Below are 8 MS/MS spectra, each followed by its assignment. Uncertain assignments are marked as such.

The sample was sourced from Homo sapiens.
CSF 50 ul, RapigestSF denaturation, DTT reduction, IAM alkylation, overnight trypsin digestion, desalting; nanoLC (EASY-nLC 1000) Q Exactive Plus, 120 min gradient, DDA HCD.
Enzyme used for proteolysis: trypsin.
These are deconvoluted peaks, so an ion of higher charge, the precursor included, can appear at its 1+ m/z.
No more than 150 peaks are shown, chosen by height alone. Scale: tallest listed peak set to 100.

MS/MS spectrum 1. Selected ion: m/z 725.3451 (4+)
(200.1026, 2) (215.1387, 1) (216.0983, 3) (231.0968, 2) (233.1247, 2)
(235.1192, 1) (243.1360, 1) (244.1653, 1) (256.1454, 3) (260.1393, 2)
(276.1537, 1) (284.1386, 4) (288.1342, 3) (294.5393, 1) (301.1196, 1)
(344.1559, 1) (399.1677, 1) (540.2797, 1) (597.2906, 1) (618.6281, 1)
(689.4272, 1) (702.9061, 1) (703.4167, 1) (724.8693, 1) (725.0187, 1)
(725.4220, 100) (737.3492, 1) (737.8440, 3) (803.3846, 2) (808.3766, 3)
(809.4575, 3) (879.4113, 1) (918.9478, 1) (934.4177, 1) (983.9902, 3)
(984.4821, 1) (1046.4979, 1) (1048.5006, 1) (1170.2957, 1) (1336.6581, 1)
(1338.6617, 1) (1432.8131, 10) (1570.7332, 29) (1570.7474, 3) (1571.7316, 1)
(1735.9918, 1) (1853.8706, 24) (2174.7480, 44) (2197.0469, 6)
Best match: SGAQATWTELPWPH(+57.02)EKVDGALC(+57.02)MEK
Confidence: unlikely, 15%
Other candidates: SGAQATWTELPWPHEK(+57.02)VDGALC(+57.02)MEK, unlikely, 10%; SGAQATWTELPWPHE(+57.02)KVDGALC(+57.02)MEK, unlikely, 5%; SGAQATWTELPWPHEKVD(+57.02)GALC(+57.02)MEK, unlikely, 5%; anything else, likely, 65%
The fragments leave the site open.
Fragment ions under the best match: 200.1026 = int(AQ), 215.1387 = int(EL-CO), 216.0983 = b3, 231.0968 = int(TE), 243.1360 = int(EL), 256.1454 = int(PW-CO), 260.1393 = int(TW-CO), 276.1537 = y2, 284.1386 = int(PW), 288.1342 = int(TW), 344.1559 = b4, 618.6281 = y15^3+, 737.3492 = y12^2+, 803.3846 = b8, 808.3766 = y7, 983.9902 = y16^2+, 1048.5006 = y17^2+, 1570.7332 = y13, 1571.7316 = y13 M+1, 1853.8706 = y15, 2197.0469 = y18

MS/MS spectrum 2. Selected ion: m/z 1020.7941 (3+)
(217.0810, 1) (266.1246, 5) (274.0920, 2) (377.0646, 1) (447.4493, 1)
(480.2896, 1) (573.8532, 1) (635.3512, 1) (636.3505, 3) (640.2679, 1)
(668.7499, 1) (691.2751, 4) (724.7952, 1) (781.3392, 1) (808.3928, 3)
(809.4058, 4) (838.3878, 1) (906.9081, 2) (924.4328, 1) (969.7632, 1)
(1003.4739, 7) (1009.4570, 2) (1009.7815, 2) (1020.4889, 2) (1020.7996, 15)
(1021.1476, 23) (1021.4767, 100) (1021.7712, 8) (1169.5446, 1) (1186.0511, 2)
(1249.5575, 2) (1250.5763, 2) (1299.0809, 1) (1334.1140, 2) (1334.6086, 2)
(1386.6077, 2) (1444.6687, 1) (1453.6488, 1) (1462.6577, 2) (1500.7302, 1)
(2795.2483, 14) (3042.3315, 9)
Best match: HQEAQEAC(+57.02)SSQGLILHGSGMLLPC(+57.02)GSDR plus a sodium ion in place of a proton (+21.982 Da), site not determined
Confidence: possible, 40%
Other candidates: anything else, possible, 60%
Fragment ions: 266.1246 = b2, 691.2751 = y6, 724.7952 = b13^2+, 781.3392 = b14^2+, 1020.7996 = precursor^3+, 1249.5575 = y12, 1334.1140 = b25-NH3^2+, 1334.6086 = b25-NH3^2+ M+1, 1386.6077 = y13, 1453.6488 = y27-NH3^2+, 2795.2483 = y26

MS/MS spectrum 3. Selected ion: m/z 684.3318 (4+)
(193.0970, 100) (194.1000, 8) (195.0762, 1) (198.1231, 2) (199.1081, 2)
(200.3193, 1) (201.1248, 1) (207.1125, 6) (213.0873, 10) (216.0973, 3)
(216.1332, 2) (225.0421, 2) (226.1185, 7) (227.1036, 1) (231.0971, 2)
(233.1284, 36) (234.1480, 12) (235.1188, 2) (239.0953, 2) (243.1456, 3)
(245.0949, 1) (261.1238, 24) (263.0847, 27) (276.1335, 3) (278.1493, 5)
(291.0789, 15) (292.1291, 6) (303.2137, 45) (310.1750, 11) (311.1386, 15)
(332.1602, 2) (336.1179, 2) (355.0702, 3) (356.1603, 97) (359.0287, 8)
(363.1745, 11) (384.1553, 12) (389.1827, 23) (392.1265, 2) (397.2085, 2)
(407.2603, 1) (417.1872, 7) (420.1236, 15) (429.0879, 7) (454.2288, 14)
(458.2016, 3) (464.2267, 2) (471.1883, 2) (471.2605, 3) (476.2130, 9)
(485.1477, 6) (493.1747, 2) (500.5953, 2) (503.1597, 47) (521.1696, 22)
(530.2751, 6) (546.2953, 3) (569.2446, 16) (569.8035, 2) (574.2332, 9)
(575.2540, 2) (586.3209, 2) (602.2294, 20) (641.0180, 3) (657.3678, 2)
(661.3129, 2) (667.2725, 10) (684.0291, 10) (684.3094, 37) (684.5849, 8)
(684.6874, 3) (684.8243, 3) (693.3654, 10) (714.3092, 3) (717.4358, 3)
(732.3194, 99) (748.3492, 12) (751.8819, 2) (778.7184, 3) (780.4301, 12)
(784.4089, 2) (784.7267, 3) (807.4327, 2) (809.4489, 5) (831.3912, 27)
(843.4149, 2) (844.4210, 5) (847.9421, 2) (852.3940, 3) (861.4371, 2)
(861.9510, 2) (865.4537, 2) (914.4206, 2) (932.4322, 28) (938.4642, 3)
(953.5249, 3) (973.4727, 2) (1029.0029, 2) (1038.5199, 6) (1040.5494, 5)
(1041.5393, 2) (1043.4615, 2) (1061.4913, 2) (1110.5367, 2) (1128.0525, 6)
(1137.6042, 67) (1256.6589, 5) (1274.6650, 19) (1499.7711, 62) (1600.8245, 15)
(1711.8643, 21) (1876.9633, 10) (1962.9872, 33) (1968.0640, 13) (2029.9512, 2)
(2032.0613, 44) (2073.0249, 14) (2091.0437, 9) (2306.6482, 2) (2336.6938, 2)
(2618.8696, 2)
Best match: none found

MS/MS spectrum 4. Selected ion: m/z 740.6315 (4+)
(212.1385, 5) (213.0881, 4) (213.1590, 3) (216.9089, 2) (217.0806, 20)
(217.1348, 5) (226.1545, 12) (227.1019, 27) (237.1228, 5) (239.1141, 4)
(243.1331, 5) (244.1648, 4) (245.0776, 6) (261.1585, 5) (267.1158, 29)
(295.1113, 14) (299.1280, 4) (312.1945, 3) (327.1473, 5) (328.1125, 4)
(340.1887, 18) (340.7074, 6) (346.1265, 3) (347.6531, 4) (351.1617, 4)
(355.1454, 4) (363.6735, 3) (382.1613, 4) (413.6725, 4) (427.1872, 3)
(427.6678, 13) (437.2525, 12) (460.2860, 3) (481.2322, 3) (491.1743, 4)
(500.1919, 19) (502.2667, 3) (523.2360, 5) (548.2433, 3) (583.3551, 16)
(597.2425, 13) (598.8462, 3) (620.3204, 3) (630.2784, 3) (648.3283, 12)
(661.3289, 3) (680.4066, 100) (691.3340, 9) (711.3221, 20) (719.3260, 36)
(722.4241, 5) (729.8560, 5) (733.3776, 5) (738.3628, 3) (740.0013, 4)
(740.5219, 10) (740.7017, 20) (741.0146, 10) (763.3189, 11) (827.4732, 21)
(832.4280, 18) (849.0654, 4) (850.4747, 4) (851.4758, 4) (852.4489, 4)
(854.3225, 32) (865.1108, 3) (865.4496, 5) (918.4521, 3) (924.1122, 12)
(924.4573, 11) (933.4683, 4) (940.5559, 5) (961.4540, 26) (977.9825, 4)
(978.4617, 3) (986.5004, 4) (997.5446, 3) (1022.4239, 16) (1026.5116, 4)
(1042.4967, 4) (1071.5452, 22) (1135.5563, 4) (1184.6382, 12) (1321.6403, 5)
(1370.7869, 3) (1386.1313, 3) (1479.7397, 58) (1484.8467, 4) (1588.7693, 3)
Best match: unidentified

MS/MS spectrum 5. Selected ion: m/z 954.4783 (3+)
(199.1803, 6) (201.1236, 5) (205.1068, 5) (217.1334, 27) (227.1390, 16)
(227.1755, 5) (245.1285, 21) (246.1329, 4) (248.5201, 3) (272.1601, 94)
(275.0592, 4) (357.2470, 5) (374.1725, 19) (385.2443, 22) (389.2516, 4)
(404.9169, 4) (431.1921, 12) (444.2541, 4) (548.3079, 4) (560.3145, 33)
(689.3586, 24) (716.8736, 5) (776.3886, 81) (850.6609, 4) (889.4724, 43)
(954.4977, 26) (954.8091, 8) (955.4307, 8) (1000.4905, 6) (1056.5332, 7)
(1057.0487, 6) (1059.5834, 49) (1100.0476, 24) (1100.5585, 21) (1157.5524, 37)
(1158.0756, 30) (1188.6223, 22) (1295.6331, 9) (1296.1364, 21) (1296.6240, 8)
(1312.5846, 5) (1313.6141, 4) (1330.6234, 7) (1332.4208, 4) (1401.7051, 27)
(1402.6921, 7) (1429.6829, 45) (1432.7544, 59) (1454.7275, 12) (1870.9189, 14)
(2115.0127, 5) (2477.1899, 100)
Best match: SALLYDSLQTESVPFEGLLSEGNTIR plus a sodium ion in place of a proton (+21.982 Da), site not determined
Confidence: probable, 90%
Fragment ions: 199.1803 = int(LL-CO), 201.1236 = int(SL), 217.1334 = int(PF-CO), 227.1755 = int(LL), 245.1285 = int(PF), 246.1329 = int(PF) M+1, 272.1601 = b3, 357.2470 = a4, 374.1725 = int(PFE), 385.2443 = b4, 389.2516 = y3, 431.1921 = int(PFEG), 548.3079 = b5, 560.3145 = y5, 689.3586 = y6, 716.8736 = y13^2+, 776.3886 = y7, 889.4724 = y8, 1056.5332 = y19^2+, 1059.5834 = y10, 1100.0476 = y20^2+, 1100.5585 = y20^2+ M+1, 1157.5524 = y21^2+, 1188.6223 = y11, 1295.6331 = y23^2+, 1296.1364 = y23^2+ M+1, 1330.6234 = b12, 1429.6829 = b13, 1432.7544 = y13, 1870.9189 = y17, 2477.1899 = y22

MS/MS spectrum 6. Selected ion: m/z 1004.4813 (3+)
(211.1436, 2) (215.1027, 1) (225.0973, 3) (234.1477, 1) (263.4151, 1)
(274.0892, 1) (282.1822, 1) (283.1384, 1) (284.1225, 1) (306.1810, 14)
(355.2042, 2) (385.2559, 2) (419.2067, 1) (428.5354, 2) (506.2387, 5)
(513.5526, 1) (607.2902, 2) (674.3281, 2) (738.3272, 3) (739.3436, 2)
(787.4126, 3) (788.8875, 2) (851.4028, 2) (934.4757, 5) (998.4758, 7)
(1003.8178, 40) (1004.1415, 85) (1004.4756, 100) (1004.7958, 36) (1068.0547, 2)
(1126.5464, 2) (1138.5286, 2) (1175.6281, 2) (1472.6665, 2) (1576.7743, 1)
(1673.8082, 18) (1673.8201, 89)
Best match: AQTPEGHFGNVYSTPLALQFLMTSPM(+15.99)R isolated at M+2
Confidence: possible, 40%
Other candidates: AQTPEGHFGN(+0.98)VYSTPLALQFLMTSPM(+15.99)R isolated at M+1, unlikely, 25%; AQTPEGHFGNVYSTPLALQFLMTSP(+15.99)MR isolated at M+2, unlikely, 10%; AQTPEGHFGNVYSTPLALQ(+0.98)FLMTSPM(+15.99)R isolated at M+1, unlikely, 5%; anything else, unlikely, 20%
Fragment ions under the best match: 283.1384 = b3-H2O, 284.1225 = b3-NH3, 419.2067 = y3, 506.2387 = y4, 607.2902 = y5, 674.3281 = y6-CH4SO, 738.3272 = y6, 787.4126 = y7-CH4SO, 851.4028 = y7, 934.4757 = y8-CH4SO, 998.4758 = y8, 1003.8178 = precursor^3+, 1126.5464 = y9, 1138.5286 = b11, 1175.6281 = y10-CH4SO

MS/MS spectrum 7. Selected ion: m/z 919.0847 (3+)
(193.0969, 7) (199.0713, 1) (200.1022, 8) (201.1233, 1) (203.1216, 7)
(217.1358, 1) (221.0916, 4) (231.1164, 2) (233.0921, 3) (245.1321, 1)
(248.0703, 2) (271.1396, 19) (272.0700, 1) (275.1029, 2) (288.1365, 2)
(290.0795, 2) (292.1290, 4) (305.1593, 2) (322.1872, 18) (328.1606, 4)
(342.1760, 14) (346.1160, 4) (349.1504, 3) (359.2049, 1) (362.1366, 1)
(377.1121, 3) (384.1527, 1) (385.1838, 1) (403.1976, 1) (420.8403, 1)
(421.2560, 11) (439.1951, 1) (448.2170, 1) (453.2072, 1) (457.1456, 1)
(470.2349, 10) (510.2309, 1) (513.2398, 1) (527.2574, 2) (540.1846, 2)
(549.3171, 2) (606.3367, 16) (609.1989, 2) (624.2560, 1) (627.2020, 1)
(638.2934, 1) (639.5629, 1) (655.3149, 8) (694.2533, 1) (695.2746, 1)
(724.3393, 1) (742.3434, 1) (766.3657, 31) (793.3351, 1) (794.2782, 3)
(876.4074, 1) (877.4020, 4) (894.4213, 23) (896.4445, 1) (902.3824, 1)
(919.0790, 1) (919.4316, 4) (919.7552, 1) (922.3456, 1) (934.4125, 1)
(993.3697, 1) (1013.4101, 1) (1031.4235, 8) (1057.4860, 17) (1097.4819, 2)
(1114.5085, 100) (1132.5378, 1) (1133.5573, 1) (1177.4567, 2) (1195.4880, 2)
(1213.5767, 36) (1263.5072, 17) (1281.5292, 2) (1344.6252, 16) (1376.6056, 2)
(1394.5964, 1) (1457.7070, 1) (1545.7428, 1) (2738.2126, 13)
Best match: AAGAAGGGGDGGGGGGGAANPAGGDAAAAGDEERK isolated at M+1
Confidence: possible, 60%
Other candidates: GYAFIEYEHERDMHSAYKHADGK isolated at M+1, unlikely, 15%; anything else, unlikely, 25%
Different peptides fit this precursor.
Fragment ions under the best match: 200.1022 = b3, 271.1396 = b4, 342.1760 = b5, 513.2398 = b8, 1114.5085 = y11-H2O, 1132.5378 = y11

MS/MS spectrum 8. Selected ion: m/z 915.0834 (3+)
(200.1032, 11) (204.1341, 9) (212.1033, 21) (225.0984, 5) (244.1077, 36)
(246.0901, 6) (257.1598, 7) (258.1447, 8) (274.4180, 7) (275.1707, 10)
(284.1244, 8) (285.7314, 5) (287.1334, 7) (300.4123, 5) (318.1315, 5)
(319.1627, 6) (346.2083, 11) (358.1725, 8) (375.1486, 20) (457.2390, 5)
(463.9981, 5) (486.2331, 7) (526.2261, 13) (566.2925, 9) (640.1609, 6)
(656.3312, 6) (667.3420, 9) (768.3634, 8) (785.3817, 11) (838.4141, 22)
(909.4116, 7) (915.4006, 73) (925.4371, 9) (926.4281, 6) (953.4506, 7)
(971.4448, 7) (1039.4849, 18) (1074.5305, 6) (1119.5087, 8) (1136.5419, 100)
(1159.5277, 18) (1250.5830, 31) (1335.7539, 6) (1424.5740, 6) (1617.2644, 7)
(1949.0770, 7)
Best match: QATGQGLEWMGWM(+15.99)NPNSGNTGYAQK isolated at M+1
Confidence: likely, 65%
Other candidates: QATGQGLEWM(+15.99)GWMNPNSGNTGYAQK isolated at M+1, unlikely, 20%; anything else, unlikely, 15%
The fragments leave the site open.
Fragment ions under the best match: 200.1032 = b2, 212.1033 = int(NP), 244.1077 = int(GW), 257.1598 = y2-H2O, 258.1447 = y2-NH3, 275.1707 = y2, 284.1244 = b3-NH3, 287.1334 = int(TGQ), 346.2083 = y3, 358.1725 = b4, 375.1486 = int(WMG), 486.2331 = b5, 526.2261 = b6-NH3, 566.2925 = y5, 656.3312 = b7, 667.3420 = y6, 768.3634 = b8-NH3, 785.3817 = b8, 838.4141 = y8, 925.4371 = y9, 953.4506 = b9-H2O, 971.4448 = b9, 1039.4849 = y10, 1119.5087 = y11-NH3, 1136.5419 = y11, 1159.5277 = b11, 1250.5830 = y12